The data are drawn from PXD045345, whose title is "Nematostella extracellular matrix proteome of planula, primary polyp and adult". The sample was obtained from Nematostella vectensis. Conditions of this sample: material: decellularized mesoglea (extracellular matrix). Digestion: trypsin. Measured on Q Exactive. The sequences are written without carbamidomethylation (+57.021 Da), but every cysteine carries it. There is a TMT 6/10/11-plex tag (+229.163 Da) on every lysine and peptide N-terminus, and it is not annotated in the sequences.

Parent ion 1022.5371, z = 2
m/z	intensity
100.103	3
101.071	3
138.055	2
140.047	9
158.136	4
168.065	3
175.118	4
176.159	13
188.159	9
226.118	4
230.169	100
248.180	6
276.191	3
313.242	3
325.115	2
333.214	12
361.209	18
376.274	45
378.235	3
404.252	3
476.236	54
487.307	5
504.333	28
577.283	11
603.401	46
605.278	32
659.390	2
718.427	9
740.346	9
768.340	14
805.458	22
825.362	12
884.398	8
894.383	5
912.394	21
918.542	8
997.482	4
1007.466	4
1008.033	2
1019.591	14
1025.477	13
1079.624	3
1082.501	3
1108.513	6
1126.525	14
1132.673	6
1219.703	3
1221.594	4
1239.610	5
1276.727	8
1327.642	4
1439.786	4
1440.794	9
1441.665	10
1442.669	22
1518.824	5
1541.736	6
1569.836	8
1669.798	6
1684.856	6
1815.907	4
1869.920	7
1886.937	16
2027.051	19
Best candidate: MDEYGSITISDVQK [0.99]
Modifications: only the fixed ones
Formula: C83[13C]8H148N18[15N]2O30S
Theoretical neutral mass: 2043.0600 Da
Source protein: Uncharacterized protein (NEMVEDRAFT_v1g236748, A7RYG0)
Order not shown by the fragments: none
Ion assignments: 376.27 y1, 504.33 y2, 603.40 y3, 718.43 y4, 805.46 y5, 918.54 y6, 1019.59 y7, 1132.67 y8, 1219.70 y9, 1276.73 y10, 1439.79 y11, 361.21 b1, 476.24 b2, 605.28 b3, 768.34 b4, 825.36 b5, 912.39 b6, 1025.48 b7, 1126.53 b8, 1239.61 b9, 1441.67 b11, 487.31 y2-17, 894.38 b6-18, 1007.47 b7-18, 1108.51 b8-18, 1221.59 b9-18, 333.21 a1, 577.28 a3, 740.35 a4, 884.40 a6, 997.48 a7, 101.07 Imm-Q, 230.17 intact tag